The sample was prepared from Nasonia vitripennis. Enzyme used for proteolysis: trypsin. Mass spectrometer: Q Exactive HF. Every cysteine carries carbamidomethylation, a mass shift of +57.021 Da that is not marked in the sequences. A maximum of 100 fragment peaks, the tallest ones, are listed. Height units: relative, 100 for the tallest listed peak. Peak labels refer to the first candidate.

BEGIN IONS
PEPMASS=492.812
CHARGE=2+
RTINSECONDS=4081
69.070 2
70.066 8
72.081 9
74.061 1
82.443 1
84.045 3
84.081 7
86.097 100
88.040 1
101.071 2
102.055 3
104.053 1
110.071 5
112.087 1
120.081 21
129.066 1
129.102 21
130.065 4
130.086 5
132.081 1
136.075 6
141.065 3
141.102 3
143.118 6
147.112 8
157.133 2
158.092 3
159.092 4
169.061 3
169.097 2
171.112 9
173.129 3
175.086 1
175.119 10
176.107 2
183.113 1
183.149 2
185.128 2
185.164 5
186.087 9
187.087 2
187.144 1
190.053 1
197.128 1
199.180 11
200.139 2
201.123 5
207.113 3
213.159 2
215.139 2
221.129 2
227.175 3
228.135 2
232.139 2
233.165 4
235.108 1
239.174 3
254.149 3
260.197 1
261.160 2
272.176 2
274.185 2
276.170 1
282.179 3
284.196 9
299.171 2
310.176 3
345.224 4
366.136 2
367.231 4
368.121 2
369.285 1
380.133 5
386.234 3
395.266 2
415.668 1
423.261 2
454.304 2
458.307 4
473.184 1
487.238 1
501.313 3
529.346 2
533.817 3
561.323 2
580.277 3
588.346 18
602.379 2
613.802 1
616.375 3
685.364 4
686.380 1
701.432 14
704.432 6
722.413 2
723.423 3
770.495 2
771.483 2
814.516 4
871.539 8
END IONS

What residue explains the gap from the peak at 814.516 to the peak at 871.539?
The interval measures 57.023 and matches glycine (G), residue mass 57.021.

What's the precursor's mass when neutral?
In daltons, 983.609, from (m/z − 1.00728) × 2.

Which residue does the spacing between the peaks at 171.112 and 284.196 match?
gap=113.084; residue=leucine or isoleucine (L/I); residue mass=113.084

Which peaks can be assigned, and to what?
175.119 -> y1 | 274.185 -> y2 | 501.313 -> y4 | 588.346 -> y5 | 701.432 -> y6 | 814.516 -> y7 | 871.539 -> y8 | 171.112 -> b2 | 284.196 -> b3 | 158.092 -> y1-NH3 | 143.118 -> a2 | 173.129 -> LS-CO internal | 183.113 -> LS-H2O internal | 185.164 -> IV-CO internal | 199.180 -> LL-CO internal | 200.139 -> NI-CO internal | 201.123 -> LS internal | 213.159 -> IV internal | 227.175 -> LL internal | 228.135 -> NI internal | 72.081 -> immonium V | 86.097 -> immonium L/I | 112.087 -> immonium R-NH3

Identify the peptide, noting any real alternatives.
IGLLSNIVR
Estimated probability: 99%

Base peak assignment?
m/z 86.097 is identified as immonium L/I, representing the immonium ion of leucine or isoleucine.

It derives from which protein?
peptidyl-tRNA hydrolase (A0A7M7G471), residues 134 to 142.

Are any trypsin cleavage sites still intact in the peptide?
Count: 0.